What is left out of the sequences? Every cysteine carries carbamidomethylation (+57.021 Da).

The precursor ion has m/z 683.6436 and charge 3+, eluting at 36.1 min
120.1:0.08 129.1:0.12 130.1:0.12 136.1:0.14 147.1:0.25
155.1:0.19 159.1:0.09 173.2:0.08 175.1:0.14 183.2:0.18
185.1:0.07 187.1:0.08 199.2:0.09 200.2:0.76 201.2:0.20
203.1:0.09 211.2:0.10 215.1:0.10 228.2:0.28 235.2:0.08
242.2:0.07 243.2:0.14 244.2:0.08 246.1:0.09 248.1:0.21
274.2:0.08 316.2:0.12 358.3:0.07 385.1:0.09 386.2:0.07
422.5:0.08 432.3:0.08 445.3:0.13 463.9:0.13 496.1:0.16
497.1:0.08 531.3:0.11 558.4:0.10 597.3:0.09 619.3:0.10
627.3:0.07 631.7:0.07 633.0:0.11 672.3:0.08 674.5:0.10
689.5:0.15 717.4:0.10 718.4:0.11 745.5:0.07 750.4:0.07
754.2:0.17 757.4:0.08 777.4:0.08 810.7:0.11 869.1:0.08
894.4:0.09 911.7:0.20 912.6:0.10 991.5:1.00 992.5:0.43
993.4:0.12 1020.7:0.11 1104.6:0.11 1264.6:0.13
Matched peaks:
175.1  y1
597.3  y5
757.4  y6
894.4  y7
991.5  y8
496.1  y8^2+
1104.6  y9
1264.6  y10
633.0  y10^2+
422.5  y10^3+
689.5  y11^2+
754.2  y12^2+
810.7  y13^2+
911.7  y15^2+
228.2  b2
672.3  b6
211.2  b2-17
200.2  a2
136.1  imm(Y)
992.5  y8 M+1
Best candidate: NLSDIEICIPHCGYSDR
Match confidence: confident, 99%
Lower-ranked matches: n/a
Elemental formula: C85H133N25O30S2 | Theoretical neutral mass: 2047.9092 Da | Share of listed intensity explained: 49% | Cleavages seen: 11 of 16 | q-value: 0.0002 | Protein match: Phosphoheptose isomerase (gmhA, P57338) | Residues: 154-170 | Precursor neutral mass: 2047.909 Da

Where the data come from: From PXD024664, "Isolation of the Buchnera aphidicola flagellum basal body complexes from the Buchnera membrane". Sample source (organism): Buchnera aphidicola str. APS (Acyrthosiphon pisum). Peptides were generated by digestion with trypsin. MS instrument: Orbitrap Fusion. Fragment tolerance: 0.5 m/z.